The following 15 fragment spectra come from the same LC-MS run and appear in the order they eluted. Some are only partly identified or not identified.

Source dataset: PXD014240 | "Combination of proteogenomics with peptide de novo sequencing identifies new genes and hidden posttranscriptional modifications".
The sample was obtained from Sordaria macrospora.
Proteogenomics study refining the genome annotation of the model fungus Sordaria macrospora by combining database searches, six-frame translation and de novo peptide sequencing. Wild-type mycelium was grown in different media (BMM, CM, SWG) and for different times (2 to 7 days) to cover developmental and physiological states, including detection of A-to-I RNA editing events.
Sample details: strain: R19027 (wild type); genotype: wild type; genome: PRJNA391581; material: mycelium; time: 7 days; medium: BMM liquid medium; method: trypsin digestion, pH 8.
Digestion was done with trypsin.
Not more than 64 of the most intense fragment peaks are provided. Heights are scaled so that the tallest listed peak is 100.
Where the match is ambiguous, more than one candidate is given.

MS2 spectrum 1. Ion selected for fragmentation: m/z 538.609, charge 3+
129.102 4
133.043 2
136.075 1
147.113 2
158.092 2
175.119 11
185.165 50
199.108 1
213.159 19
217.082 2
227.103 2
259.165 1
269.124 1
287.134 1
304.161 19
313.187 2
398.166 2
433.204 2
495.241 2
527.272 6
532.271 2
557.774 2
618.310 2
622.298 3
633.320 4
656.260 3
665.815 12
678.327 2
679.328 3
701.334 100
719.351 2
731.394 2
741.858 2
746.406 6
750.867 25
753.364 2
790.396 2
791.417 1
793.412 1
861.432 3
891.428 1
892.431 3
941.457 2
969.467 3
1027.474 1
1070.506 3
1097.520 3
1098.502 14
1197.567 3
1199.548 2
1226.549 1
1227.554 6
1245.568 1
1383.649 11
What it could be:
#1 IVASED[Dehydrated]RDLTVEER, 80%
#2 IVASEDRD[Dehydrated]LTVEER, 5%
The site of the modification is ambiguous.
Ions assigned, assuming the first: y1-NH3+ 158.09; y1+ 175.12; a2+ 185.17; b2+ 213.16; int(SE) 217.08; y2-NH3+ 287.13; y2+ 304.16; y3+ 433.20; y4+ 532.27; y9++ 557.77; y10++ 622.30; y5+ 633.32; y11++ 665.82; y12++ 701.33; y13-H2O++ 741.86; y6+ 746.41; y13++ 750.87; y7+ 861.43; y9-NH3+ 1097.52; y12-H2O+ 1383.65

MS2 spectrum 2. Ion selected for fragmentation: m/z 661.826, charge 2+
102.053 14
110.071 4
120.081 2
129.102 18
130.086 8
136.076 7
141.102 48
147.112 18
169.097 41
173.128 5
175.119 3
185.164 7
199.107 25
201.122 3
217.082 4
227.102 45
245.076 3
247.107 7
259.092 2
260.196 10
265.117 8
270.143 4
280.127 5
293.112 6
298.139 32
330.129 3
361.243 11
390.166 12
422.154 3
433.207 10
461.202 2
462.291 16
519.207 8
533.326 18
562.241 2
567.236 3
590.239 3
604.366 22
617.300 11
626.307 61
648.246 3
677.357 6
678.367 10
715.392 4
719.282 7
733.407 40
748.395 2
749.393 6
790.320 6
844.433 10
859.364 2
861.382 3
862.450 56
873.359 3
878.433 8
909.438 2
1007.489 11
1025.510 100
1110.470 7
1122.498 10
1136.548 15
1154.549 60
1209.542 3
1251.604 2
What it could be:
#1 APEYEEAATTLK, 99%
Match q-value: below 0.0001
Residues whose order the peaks leave open: none
Ions assigned: immonium E 102.05; y1-H2O+ 129.10; y1-NH3+ 130.09; immonium Y 136.08; a2+ 141.10; y1+ 147.11; b2+ 169.10; int(PE-CO) 199.11; int(PE) 227.10; int(EE) 259.09; y2+ 260.20; int(EY-CO) 265.12; a3+ 270.14; b3-H2O+ 280.13; int(EY) 293.11; b3+ 298.14; int(EEA) 330.13; y3+ 361.24; int(PEY) 390.17; int(EYE) 422.15; a4+ 433.21; b4+ 461.20; y4+ 462.29; int(PEYE) 519.21; y5+ 533.33; b5+ 590.24; y6+ 604.37; y11-H2O++ 617.30; y11++ 626.31; int(PEYEE) 648.25; y7-H2O+ 715.39; b6+ 719.28; y7+ 733.41; b7+ 790.32; y8-H2O+ 844.43; y8+ 862.45; y9+ 1025.51; y10-H2O+ 1136.55; y10+ 1154.55; y11+ 1251.60

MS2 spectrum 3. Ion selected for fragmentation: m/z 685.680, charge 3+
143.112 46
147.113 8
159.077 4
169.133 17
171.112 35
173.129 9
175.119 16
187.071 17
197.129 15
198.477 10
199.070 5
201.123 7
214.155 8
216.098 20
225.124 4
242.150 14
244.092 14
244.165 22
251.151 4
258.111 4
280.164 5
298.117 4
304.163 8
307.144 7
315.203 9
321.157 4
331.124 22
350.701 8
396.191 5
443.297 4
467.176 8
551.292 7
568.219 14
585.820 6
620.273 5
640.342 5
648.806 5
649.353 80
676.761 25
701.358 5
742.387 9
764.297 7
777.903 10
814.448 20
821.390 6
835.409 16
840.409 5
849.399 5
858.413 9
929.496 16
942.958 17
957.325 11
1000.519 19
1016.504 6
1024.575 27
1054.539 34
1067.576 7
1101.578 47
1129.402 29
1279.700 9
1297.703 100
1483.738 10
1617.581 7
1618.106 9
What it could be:
#1 AVSQDAGEPVTADEIEKAPK, 99%
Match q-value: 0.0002
Residues whose order the peaks leave open: A1-V2, S3-Q4, G7-E8, P9-V10, D13-E16
Ions assigned: y1+ 147.11; int(DA-CO) 159.08; int(PV-CO) 169.13; b2+ 171.11; int(VT-CO) 173.13; int(DA) 187.07; int(PV) 197.13; int(VT) 201.12; int(SQ) 216.10; int(QD) 244.09; y2+ 244.17; int(AGE) 258.11; y3+ 315.20; int(SQD) 331.12; y4+ 443.30; y10++ 551.29; y12-H2O++ 640.34; y12++ 649.35; y14++ 742.39; y15++ 777.90; y16++ 835.41; y8+ 929.50; y18++ 942.96; y9+ 1000.52; y10+ 1101.58; y12-H2O+ 1279.70; y12+ 1297.70

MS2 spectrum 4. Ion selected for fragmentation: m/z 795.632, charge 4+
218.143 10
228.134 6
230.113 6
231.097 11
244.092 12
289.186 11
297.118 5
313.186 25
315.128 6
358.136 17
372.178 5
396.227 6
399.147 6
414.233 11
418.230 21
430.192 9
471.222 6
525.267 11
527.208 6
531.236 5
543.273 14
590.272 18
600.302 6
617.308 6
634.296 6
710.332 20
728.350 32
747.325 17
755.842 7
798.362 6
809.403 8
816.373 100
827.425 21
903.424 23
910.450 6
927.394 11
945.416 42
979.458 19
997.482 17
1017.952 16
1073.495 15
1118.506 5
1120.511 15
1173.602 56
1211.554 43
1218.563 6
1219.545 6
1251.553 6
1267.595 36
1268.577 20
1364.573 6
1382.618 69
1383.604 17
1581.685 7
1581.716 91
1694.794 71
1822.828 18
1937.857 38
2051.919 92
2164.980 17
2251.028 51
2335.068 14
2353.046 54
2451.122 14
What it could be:
#1 LAQTEGQVTSLNDQLAQN[Deamidated]GHKEPEGDEAAK, 98%
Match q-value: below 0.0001
Residues whose order the peaks leave open: L1-Q3, T9-S10, G19-H20, P23-E24, G25-D26, A28-K30
Ions assigned: int(QV) 228.13; int(QT) 230.11; int(TE) 231.10; int(DQ) 244.09; y3+ 289.19; int(EGQ-H2O) 297.12; b3+ 313.19; int(EGQ) 315.13; int(NDQ) 358.14; b4-H2O+ 396.23; int(PEGD) 399.15; b4+ 414.23; y4+ 418.23; int(AQTE) 430.19; int(LNDQ) 471.22; b5-H2O+ 525.27; b5+ 543.27; y6+ 590.27; b6+ 600.30; y12++ 634.30; b7+ 728.35; y14-NH3++ 747.33; y14++ 755.84; y8-H2O+ 798.36; b8-H2O+ 809.40; y8+ 816.37; b8+ 827.43; y17-NH3++ 903.42; b9-H2O+ 910.45; y9-H2O+ 927.39; y9+ 945.42; b10-H2O+ 997.48; y19-NH3++ 1017.95; y10+ 1073.50; y12+ 1267.60; y13+ 1382.62; y15+ 1581.72; y16+ 1694.79; y17+ 1822.83; y18+ 1937.86; y19+ 2051.92; y20+ 2164.98; y22-H2O+ 2335.07; y22+ 2353.05

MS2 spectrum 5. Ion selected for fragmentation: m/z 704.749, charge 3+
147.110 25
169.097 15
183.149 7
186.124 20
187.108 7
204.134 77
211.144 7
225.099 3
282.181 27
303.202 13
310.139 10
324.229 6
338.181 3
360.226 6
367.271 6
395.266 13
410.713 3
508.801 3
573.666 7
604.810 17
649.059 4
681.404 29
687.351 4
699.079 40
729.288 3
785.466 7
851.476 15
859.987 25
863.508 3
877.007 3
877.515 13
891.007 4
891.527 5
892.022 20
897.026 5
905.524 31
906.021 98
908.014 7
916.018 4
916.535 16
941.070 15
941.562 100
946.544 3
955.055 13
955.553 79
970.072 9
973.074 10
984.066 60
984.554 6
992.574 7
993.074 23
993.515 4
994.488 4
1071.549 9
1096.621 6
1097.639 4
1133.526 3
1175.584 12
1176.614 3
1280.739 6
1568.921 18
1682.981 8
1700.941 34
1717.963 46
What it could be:
#1 APILPPDRRPVVISGPSGVGK, 90%
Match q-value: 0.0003
Residues whose order the peaks leave open: A1-P2, P5-R9, P10-G15, P16-S17
Ions assigned: y1+ 147.11; b2+ 169.10; y2-H2O+ 186.12; y2-NH3+ 187.11; y2+ 204.13; b3+ 282.18; y3+ 303.20; int(PPD) 310.14; int(PIL) 324.23; y4+ 360.23; a4+ 367.27; b4+ 395.27; b9++ 508.80; parent-NH3+++ 699.08; b17++ 877.01; b18++ 905.52; y18++ 916.02; b19-NH3++ 946.54; b19++ 955.06; y12+ 1096.62; b15+ 1568.92; y17-NH3+ 1700.94; y17+ 1717.96

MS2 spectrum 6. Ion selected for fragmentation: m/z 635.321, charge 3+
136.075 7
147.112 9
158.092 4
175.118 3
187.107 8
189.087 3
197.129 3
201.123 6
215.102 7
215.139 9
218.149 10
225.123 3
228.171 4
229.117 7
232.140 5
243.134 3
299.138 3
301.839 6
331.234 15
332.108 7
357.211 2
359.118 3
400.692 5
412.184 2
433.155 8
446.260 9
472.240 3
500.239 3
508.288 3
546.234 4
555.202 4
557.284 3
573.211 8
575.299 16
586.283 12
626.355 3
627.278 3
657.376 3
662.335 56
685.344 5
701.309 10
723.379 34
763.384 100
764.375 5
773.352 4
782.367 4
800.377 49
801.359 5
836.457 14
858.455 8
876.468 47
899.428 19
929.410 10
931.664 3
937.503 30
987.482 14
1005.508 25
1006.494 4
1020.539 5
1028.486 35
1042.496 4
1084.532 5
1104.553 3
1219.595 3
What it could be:
#1 VKEN[Deamidated]NVDVELTSEDLAK, 85%
#2 VKENN[Deamidated]VDVELTSEDLAK, 10%
The site of the modification is ambiguous.
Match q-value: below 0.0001
Residues whose order the peaks leave open: V1-K2
Ions assigned, assuming the first: y1+ 147.11; int(VD-CO) 187.11; int(TS) 189.09; int(LT-H2O) 197.13; y2-NH3+ 201.12; int(VD) 215.10; int(LT) 215.14; y2+ 218.15; int(EL-H2O) 225.12; b2+ 228.17; int(VE) 229.12; int(EL) 243.13; y3+ 331.23; int(SED) 332.11; b3+ 357.21; int(EN[Deamidated]N) 359.12; b7++ 400.69; int(TSED) 433.16; y4+ 446.26; b4+ 472.24; y5+ 575.30; b5+ 586.28; y6+ 662.34; b6+ 685.34; y7+ 763.38; b7-H2O+ 782.37; b7+ 800.38; y8-H2O+ 858.46; y8+ 876.47; y9+ 1005.51; b9+ 1028.49; y11+ 1219.60

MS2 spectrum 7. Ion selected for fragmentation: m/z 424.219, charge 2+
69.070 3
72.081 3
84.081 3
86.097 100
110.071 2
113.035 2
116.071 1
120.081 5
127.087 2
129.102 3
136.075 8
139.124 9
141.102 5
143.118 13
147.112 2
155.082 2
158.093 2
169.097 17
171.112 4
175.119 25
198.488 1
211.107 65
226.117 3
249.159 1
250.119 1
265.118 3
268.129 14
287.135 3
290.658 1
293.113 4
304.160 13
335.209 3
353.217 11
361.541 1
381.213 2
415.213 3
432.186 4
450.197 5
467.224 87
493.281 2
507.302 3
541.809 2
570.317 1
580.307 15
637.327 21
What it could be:
#1 LN[Ammonia-loss]GIYER, 75%
Ions assigned: immonium L/I 86.10; immonium Y 136.08; int(GI-CO) 143.12; y1-NH3+ 158.09; int(GI) 171.11; y1+ 175.12; b2+ 211.11; b3-H2O+ 250.12; int(YE-CO) 265.12; b3+ 268.13; y2-NH3+ 287.14; y4++ 290.66; int(YE) 293.11; y2+ 304.16; a4+ 353.22; b4+ 381.21; parent-H2O++ 415.21; y3-NH3+ 450.20; y3+ 467.22; y4+ 580.31; y5+ 637.33

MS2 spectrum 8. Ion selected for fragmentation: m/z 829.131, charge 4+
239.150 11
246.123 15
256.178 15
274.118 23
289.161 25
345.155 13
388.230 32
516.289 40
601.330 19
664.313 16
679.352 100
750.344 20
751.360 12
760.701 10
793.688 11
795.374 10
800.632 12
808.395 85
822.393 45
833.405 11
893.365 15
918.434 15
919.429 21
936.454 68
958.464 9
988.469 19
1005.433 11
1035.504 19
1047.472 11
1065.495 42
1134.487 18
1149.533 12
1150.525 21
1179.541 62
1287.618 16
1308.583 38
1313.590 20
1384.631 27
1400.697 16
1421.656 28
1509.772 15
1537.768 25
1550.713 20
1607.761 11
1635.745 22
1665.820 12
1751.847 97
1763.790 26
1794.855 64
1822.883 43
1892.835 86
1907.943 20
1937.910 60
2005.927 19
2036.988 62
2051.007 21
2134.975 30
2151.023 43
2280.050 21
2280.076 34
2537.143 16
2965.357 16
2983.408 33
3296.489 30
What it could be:
#1 SQQHNRAPS[Phospho]LGELHQELENEQEYQVNR, 90%
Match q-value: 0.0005
Residues whose order the peaks leave open: S1-R6, P8-H14, N26-R27
Ions assigned: y2+ 289.16; y3+ 388.23; y4+ 516.29; y5+ 679.35; b19+++ 750.34; b6+ 751.36; y6+ 808.40; b7+ 822.39; b15-H3PO4++ 833.41; y7-H2O+ 918.43; y7-NH3+ 919.43; y7+ 936.45; b9-H3PO4+ 988.47; y8+ 1065.50; y9+ 1179.54; b12-H3PO4+ 1287.62; y10+ 1308.58; b13-H3PO4+ 1400.70; y11+ 1421.66; b14-H3PO4+ 1537.77; y12+ 1550.71; b14+ 1635.75; b15-H3PO4+ 1665.82; b15+ 1763.79; b16-H3PO4+ 1794.86; b16+ 1892.84; b17-H3PO4+ 1907.94; b17+ 2005.93; b18-H3PO4+ 2036.99; b18+ 2134.98; b19-H3PO4+ 2151.02; b20-H3PO4+ 2280.08

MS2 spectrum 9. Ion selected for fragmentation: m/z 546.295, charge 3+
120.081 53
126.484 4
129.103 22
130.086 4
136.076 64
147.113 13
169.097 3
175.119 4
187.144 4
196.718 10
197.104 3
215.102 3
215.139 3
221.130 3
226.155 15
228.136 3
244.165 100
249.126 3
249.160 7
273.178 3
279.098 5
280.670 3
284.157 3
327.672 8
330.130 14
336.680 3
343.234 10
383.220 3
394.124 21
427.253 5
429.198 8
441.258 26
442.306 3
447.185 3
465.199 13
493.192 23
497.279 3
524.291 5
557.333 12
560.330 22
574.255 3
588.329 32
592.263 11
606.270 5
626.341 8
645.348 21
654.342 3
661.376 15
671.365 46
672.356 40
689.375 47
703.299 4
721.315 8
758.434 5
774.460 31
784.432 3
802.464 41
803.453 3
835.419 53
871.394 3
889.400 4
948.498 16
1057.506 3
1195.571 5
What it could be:
#1 GRINFTLYDDVVPK, 99%
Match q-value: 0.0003
Residues whose order the peaks leave open: G1-N4
Ions assigned: immonium F 120.08; y1-H2O+ 129.10; y1-NH3+ 130.09; immonium Y 136.08; y1+ 147.11; int(TL-CO) 187.14; b2-NH3+ 197.10; int(DV) 215.10; int(TL) 215.14; b4++ 221.13; y2-H2O+ 226.16; int(IN) 228.14; y2+ 244.17; int(FT) 249.13; int(YD) 279.10; y6-H2O++ 327.67; int(DDV) 330.13; y6++ 336.68; y3+ 343.23; int(YDD) 394.12; int(DDVV) 429.20; b4+ 441.26; y4+ 442.31; int(YDDV) 493.19; y5+ 557.33; a5+ 560.33; b5+ 588.33; y6-H2O+ 654.34; a6+ 661.38; b6-H2O+ 671.37; y6+ 672.36; b6+ 689.38; a7+ 774.46; b7-H2O+ 784.43; b7+ 802.46; y7+ 835.42; y8+ 948.50; b10+ 1195.57

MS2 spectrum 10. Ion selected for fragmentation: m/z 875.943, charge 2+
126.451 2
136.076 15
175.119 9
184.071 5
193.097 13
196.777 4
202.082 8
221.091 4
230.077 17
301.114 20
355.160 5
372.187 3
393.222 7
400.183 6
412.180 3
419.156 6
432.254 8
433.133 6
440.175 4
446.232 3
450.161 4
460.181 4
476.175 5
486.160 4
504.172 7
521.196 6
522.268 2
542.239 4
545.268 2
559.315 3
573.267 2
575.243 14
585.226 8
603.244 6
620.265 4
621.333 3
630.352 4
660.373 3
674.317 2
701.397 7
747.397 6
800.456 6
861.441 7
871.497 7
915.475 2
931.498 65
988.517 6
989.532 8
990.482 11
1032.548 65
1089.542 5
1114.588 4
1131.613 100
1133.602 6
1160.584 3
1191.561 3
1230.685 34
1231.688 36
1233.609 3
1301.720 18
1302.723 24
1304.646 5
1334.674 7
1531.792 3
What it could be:
#1 GYN[Deamidated]NAVVTPNVVEFAR, 70%
#2 GYNN[Deamidated]AVVTPNVVEFAR, 30%
The site of the modification is ambiguous.
Ions assigned, assuming the first: immonium Y 136.08; y1+ 175.12; a2+ 193.10; int(N[Deamidated]N-CO) 202.08; b2+ 221.09; int(N[Deamidated]N) 230.08; int(N[Deamidated]NA) 301.11; y3+ 393.22; int(N[Deamidated]NAV) 400.18; b4-NH3+ 433.13; b4+ 450.16; b5-NH3+ 504.17; b5+ 521.20; y4+ 522.27; b6-NH3+ 603.24; b6+ 620.27; y5+ 621.33; y8+ 931.50; y9+ 1032.55; y10-NH3+ 1114.59; y10+ 1131.61; y11+ 1230.69; y11+ isotope 1231.69; y12+ 1301.72; y12+ isotope 1302.72

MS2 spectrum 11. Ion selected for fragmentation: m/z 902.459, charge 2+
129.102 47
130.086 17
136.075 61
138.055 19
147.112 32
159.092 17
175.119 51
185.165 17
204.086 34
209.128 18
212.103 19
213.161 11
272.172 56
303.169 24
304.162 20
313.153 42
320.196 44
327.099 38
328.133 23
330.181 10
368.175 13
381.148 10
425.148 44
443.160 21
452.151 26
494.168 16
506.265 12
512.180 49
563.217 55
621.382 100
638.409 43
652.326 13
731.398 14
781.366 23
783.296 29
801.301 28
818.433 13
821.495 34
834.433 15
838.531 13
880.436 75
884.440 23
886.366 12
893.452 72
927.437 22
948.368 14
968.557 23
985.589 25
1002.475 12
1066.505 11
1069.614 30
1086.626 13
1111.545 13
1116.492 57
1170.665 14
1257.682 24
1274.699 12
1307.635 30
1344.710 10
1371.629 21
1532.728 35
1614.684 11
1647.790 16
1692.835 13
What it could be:
#1 C[Pyro-carbamidomethyl]PTTSSTTFSLPLRPR, 70%
Ions assigned: y1+ 175.12; y2+ 272.17; b4-H2O+ 425.15; b4+ 443.16; b5-H2O+ 512.18; y5-NH3+ 621.38; y5+ 638.41; b8-H2O+ 801.30; y7-NH3+ 821.50; y7+ 838.53; parent-H2O++ 893.45; b9-H2O+ 948.37; y8-NH3+ 968.56; y8+ 985.59; y9-NH3+ 1069.61; y9+ 1086.63; y10-NH3+ 1170.67; y11-NH3+ 1257.68; y11+ 1274.70; y12-NH3+ 1344.71; b14+ 1532.73

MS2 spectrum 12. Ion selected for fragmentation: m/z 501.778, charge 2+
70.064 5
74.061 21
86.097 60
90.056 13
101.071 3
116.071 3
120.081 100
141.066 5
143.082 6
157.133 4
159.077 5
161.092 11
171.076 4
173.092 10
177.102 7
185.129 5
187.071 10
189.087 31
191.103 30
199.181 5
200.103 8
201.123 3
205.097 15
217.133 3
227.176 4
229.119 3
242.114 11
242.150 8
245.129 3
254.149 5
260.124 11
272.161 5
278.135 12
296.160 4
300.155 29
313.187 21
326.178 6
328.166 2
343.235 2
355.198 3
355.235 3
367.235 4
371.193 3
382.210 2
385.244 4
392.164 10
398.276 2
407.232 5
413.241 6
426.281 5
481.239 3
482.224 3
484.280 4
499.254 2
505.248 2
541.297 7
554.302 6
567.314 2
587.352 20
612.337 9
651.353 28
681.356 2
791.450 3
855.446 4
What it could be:
#1 ADLLQAISTA, 99%
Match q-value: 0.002
Residues whose order the peaks leave open: A1-D2
Ions assigned: immonium T 74.06; immonium L/I 86.10; y1+ 90.06; immonium Q 101.07; a2+ 159.08; y2-H2O+ 173.09; b2+ 187.07; y2+ 191.10; y3-H2O+ 260.12; a3+ 272.16; y3+ 278.14; b3+ 300.16; int(LQA) 313.19; int(LLQ) 355.24; a4+ 385.24; b4+ 413.24; b5+ 541.30; b6+ 612.34

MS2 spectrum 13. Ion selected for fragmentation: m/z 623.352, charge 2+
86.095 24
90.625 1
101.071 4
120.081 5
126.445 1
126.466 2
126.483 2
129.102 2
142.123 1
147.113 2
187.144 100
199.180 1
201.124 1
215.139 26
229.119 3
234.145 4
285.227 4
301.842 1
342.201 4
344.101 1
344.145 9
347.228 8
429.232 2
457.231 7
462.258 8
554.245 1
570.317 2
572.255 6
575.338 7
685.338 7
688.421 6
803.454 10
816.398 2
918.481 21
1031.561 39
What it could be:
#1 TIIDDILDLSK, 99%
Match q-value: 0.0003
Residues whose order the peaks leave open: T1-I2
Ions assigned: immonium L/I 86.10; y1-H2O+ 129.10; y1+ 147.11; a2+ 187.14; int(LS) 201.12; b2+ 215.14; int(ID) 229.12; y2+ 234.15; int(IID) 342.20; int(IDD) 344.15; y3+ 347.23; int(LDLS) 429.23; int(IIDD) 457.23; y4+ 462.26; y5+ 575.34; y6+ 688.42; y7+ 803.45; y8+ 918.48; y9+ 1031.56

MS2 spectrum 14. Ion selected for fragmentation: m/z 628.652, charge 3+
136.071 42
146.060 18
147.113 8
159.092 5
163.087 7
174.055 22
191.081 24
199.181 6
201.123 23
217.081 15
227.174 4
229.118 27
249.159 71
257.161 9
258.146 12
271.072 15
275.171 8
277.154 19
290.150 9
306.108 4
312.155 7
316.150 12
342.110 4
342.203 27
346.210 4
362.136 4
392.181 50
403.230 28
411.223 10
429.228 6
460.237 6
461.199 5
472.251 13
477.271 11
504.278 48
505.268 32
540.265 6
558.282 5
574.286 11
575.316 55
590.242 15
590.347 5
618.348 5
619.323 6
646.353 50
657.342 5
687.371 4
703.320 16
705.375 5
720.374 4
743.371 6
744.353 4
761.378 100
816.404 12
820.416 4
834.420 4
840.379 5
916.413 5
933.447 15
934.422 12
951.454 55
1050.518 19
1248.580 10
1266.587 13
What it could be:
#1 YIDLLSEVW[Trp->Kynurenin]DAATGAQK, 90%
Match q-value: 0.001
Residues whose order the peaks leave open: Y1-I2
Ions assigned: y1+ 147.11; immonium W 159.09; int(LL-CO) 199.18; int(LS) 201.12; int(SE) 217.08; int(LL) 227.17; int(ID) 229.12; a2+ 249.16; y2-H2O+ 257.16; y2-NH3+ 258.15; y2+ 275.17; b2+ 277.15; int(VW[Trp->Kynurenin]) 290.15; int(W[Trp->Kynurenin]D) 306.11; int(SEV) 316.15; int(IDL) 342.20; y3+ 346.21; b3+ 392.18; y4+ 403.23; a4+ 477.27; y5+ 504.28; b4+ 505.27; y6-NH3+ 558.28; y6+ 575.32; b5+ 618.35; y7+ 646.35; b6-H2O+ 687.37; b6+ 705.38; y8-H2O+ 743.37; y8-NH3+ 744.35; y8+ 761.38; b7-H2O+ 816.40; b7+ 834.42; y9-H2O+ 933.45; y9-NH3+ 934.42; y9+ 951.45; y10+ 1050.52; y12-H2O+ 1248.58; y12+ 1266.59

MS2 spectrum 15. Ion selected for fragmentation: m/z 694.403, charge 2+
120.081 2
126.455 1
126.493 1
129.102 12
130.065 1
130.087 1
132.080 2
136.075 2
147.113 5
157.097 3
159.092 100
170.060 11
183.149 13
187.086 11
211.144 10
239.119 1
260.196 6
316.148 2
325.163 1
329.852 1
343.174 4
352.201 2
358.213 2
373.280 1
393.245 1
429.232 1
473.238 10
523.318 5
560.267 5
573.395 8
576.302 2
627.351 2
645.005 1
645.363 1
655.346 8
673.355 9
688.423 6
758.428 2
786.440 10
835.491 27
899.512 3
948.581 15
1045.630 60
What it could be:
#1 GVWPLFDSLILK, 99%
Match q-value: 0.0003
Residues whose order the peaks leave open: G1-V2, S8-L9
Ions assigned: immonium F 120.08; a2+ 129.10; y1-NH3+ 130.09; y1+ 147.11; b2+ 157.10; immonium W 159.09; int(PL-CO) 183.15; int(PL) 211.14; y2+ 260.20; int(DSL) 316.15; b3-H2O+ 325.16; b3+ 343.17; int(PLF) 358.21; y3+ 373.28; int(DSLI) 429.23; int(PLFD) 473.24; y9++ 523.32; int(PLFDS) 560.27; y5+ 573.40; int(PLFDSL) 673.36; y6+ 688.42; y7+ 835.49; y8+ 948.58; y9+ 1045.63